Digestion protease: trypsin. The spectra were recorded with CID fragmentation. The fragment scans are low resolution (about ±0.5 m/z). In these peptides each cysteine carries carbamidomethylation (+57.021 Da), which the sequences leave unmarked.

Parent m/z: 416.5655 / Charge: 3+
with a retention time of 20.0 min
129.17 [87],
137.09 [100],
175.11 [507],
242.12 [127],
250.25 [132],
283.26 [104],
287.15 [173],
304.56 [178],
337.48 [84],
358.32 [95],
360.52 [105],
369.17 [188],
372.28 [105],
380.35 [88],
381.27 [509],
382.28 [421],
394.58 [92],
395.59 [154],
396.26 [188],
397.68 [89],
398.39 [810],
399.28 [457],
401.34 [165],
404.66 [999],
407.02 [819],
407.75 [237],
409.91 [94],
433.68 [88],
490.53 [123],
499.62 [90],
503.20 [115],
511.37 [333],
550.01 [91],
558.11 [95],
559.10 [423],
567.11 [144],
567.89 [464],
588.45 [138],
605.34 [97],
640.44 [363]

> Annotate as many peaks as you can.
y1-H2O = 137.09, b2 = 250.25, y2 = 283.26, b6^2+ = 369.17, b7^2+ = 433.68, y4 = 511.37, y9^2+ = 567.89, y5 = 640.44

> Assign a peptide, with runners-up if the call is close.
LK[+8.0142]ETQEEVQK[+8.0142] [near certain]